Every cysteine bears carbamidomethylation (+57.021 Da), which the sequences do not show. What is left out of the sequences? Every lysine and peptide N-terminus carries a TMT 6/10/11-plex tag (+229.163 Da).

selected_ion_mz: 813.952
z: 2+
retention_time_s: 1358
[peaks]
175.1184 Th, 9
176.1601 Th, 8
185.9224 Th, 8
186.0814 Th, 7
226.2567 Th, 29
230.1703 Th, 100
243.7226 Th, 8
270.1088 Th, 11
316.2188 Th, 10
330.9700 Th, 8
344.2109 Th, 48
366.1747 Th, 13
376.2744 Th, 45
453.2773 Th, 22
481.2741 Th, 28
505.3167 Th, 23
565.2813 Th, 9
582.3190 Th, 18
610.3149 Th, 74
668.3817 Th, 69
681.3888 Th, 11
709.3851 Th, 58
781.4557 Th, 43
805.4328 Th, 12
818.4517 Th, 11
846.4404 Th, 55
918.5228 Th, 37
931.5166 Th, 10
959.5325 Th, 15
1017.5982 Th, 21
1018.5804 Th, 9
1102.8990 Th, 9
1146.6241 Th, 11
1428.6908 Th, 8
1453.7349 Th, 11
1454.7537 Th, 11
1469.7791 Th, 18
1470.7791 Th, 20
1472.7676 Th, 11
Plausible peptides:
#1 NHEVHIYEK 99%
PTMs: only the fixed ones
Chemical formula: C68[13C]8H117N17[15N]2O20
Calculated mass: 1625.8931 Da
Share of listed intensity explained: 77%
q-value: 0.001
Observed mass: 1625.889 Da
Peptide ends: one end was not made by the enzyme
Fragment annotation:
| m/z | ion |
|---|---|
| 230.1703 | tag ion |
| 316.2188 | a1 |
| 344.2109 | b1 |
| 366.1747 | int. HEV |
| 376.2744 | y1 |
| 453.2773 | a2 |
| 481.2741 | b2 |
| 505.3167 | y2 |
| 582.3190 | a3 |
| 610.3149 | b3 |
| 668.3817 | y3 |
| 681.3888 | a4 |
| 709.3851 | b4 |
| 781.4557 | y4 |
| 805.4328 | precursor-17^2 |
| 846.4404 | b5 |
| 918.5228 | y5 |
| 959.5325 | b6 |
| 1017.5982 | y6 |
| 1146.6241 | y7 |

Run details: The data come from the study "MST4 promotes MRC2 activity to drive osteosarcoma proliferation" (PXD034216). Sample species: Homo sapiens. Recorded for this sample: strain: SaOS-2; material: osteosarcoma cells; tmt mix: MST4 overexpression and empty vector control, three replicates each. The enzyme used for digestion was trypsin. Instrument: Orbitrap Fusion (fragmentation by HCD).